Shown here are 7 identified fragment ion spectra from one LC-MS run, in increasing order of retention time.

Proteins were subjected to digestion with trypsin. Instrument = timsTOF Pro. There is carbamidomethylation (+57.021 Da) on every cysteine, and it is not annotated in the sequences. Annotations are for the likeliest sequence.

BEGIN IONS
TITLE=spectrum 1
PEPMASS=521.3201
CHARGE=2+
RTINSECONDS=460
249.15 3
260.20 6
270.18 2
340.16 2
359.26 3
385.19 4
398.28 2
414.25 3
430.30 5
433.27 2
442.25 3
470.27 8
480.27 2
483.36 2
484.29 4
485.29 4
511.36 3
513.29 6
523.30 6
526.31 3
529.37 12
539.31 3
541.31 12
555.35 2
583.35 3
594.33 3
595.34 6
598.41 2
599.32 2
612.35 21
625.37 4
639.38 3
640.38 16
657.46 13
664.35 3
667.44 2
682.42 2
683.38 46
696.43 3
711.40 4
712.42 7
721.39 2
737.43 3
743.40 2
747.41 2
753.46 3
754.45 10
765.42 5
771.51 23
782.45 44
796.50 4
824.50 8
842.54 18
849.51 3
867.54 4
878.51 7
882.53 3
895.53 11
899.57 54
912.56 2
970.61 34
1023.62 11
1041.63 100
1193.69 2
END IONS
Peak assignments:
y2+: 260.20
y4+: 430.30
y5+: 529.37
y6+: 657.46
y7+: 771.51
y8+: 842.54
y9+: 899.57
y10+: 970.61
b5+: 385.19
b7+: 612.35
b8+: 683.38
b9+: 782.45
b10+: 895.53
y9-NH3+: 882.53
b7-H2O+: 594.33
b9-NH3+: 765.42
b10-NH3+: 878.51
a9+: 754.45
a10+: 867.54
precursor+: 1041.63
internal VAV: 270.18
Ranking:
  AAGANKVAVIK (prob. 0.99)

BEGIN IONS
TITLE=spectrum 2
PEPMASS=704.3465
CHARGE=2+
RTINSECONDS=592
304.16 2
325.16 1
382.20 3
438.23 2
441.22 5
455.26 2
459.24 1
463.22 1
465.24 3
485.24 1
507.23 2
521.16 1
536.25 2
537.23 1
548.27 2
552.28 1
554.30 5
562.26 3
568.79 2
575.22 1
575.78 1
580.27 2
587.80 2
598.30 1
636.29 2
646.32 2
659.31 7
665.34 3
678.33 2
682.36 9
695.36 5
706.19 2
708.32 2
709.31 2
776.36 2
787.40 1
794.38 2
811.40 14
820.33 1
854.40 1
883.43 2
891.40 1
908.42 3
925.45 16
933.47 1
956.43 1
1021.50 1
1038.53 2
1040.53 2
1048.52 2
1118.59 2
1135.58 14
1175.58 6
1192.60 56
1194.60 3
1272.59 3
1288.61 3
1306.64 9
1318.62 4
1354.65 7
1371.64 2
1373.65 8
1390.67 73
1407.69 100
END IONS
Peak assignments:
y2+: 304.16
y3+: 441.22
y4+: 554.30
y5+: 682.36
y6+: 811.40
y7+: 925.45
y7++: 463.22
y8+: 1038.53
y9+: 1135.58
y10+: 1192.60
y11+: 1306.64
b8+: 854.40
y5-NH3+: 665.34
y6-NH3+: 794.38
y7-NH3+: 908.42
y8-NH3+: 1021.50
y10-NH3+: 1175.58
y10-H2O++: 587.80
y11-H2O+: 1288.61
b5-H2O+: 465.24
b6-NH3+: 580.27
b7-H2O+: 708.32
b7-NH3+: 709.31
precursor+: 1407.69
internal NGPL: 382.20
Ranking:
  TNGPLNEQLHER (prob. 0.99)

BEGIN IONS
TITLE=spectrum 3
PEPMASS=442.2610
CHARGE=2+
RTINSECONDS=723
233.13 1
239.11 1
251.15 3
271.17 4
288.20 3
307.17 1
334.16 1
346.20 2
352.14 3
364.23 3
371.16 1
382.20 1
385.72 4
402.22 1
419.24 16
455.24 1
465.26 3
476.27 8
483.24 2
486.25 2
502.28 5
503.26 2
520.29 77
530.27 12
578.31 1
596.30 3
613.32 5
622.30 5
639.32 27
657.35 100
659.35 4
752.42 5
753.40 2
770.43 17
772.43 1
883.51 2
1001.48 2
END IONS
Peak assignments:
y2+: 288.20
y3+: 419.24
y4+: 520.29
y5+: 657.35
y6+: 770.43
y6++: 385.72
b3+: 364.23
y2-NH3+: 271.17
y3-NH3+: 402.22
y4-H2O+: 502.28
y4-NH3+: 503.26
y6-H2O+: 752.42
y6-NH3+: 753.40
b5-H2O+: 578.31
b6-H2O++: 346.20
precursor+: 883.51
internal HT: 239.11
internal LH: 251.15
internal LHTM: 483.24
Ranking:
  LLHTMLR (prob. 0.99)

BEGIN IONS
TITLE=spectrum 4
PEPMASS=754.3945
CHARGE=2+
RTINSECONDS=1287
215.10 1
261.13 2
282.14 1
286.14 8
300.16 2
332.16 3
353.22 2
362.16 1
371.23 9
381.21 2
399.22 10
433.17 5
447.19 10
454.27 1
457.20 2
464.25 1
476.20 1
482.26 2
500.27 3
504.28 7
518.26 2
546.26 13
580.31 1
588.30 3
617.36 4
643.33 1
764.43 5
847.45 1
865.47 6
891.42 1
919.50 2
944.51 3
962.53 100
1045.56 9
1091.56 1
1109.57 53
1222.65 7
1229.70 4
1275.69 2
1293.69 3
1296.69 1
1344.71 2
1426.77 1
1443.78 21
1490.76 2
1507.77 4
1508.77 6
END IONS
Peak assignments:
y4+: 504.28
y5+: 617.36
y6+: 764.43
y7+: 865.47
y8+: 962.53
y9+: 1109.57
y10+: 1222.65
y11+: 1293.69
b2+: 215.10
b3+: 286.14
b4+: 399.22
b5+: 546.26
b8+: 891.42
y8-H2O+: 944.51
y9-CH4SO+: 1045.56
y9-H2O+: 1091.56
y12-CH4SO+: 1344.71
b4-H2O+: 381.21
b5-CH4SO+: 482.26
a4+: 371.23
a5+: 518.26
precursor+: 1507.77
internal IM(ox): 261.13
internal DAI: 300.16
internal AIM(ox): 332.16
internal DAIM(ox): 447.19
internal PTFIE: 588.30
precursor+ iso1: 1508.77
Ranking:
  VDAIM(ox)PTFIETVR (prob. 0.99)

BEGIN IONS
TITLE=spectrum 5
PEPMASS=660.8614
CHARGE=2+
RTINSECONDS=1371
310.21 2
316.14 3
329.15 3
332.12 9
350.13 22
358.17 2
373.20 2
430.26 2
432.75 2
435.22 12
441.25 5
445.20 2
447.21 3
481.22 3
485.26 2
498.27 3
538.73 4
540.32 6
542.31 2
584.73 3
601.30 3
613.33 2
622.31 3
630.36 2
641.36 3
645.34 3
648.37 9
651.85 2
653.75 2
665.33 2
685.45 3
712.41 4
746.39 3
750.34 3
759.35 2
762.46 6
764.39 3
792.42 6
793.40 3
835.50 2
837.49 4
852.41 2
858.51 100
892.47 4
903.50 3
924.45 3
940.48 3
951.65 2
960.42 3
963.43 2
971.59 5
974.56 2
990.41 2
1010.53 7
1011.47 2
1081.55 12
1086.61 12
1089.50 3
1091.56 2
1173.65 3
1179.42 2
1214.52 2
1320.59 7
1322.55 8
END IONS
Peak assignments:
y6+: 648.37
y8+: 858.51
y9+: 971.59
y10+: 1086.61
y11+: 1173.65
b3+: 350.13
y6-H2O+: 630.36
b3-H2O+: 332.12
precursor-H2O++: 651.85
internal PIVM: 441.25
internal PIVMV: 540.32
Ranking:
  FSDIPIVMVTAK (prob. 0.90)

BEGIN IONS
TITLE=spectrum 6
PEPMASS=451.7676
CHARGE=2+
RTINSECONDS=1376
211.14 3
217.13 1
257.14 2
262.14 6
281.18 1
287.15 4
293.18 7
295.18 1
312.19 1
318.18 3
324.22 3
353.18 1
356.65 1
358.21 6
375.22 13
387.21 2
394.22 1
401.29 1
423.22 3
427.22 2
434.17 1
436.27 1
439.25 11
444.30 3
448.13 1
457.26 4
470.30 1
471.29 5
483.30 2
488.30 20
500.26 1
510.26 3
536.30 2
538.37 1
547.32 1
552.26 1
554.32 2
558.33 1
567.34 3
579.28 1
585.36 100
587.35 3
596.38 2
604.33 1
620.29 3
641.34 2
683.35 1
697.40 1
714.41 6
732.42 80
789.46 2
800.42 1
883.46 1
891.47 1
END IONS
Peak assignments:
y2+: 262.14
y3+: 375.22
y4+: 488.30
y5+: 585.36
y5++: 293.18
y6+: 732.42
b3+: 318.18
y4-H2O+: 470.30
y5-H2O+: 567.34
y6-H2O+: 714.41
internal PL: 211.14
internal PLL: 324.22
internal IFP: 358.21
internal PLLD: 439.25
internal IFPL: 471.29
Ranking:
  GIFPLLDK (prob. 0.99)

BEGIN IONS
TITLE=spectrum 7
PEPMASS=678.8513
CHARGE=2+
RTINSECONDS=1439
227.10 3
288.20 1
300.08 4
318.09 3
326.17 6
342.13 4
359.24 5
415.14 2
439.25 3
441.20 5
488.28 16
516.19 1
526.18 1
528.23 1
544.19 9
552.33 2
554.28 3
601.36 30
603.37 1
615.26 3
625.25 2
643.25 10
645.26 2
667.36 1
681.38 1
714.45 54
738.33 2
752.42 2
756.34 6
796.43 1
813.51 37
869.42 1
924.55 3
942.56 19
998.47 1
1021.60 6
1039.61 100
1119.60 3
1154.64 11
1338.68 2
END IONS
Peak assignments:
y2+: 288.20
y3+: 359.24
y4+: 488.28
y5+: 601.36
y6+: 714.45
y7+: 813.51
y8+: 942.56
y9+: 1039.61
y10+: 1154.64
b3+: 318.09
b4+: 415.14
b5+: 544.19
b6+: 643.25
b7+: 756.34
b8+: 869.42
b9+: 998.47
y8-H2O+: 924.55
y9-H2O+: 1021.60
b3-H2O+: 300.08
b5-H2O+: 526.18
b6-H2O+: 625.25
b7-H2O+: 738.33
a6+: 615.26
internal PE: 227.10
internal PEV: 326.17
internal PEVL: 439.25
internal DPEV: 441.20
internal PEVLLE: 681.38
Ranking:
  DSDPEVLLEAIR (prob. 0.99)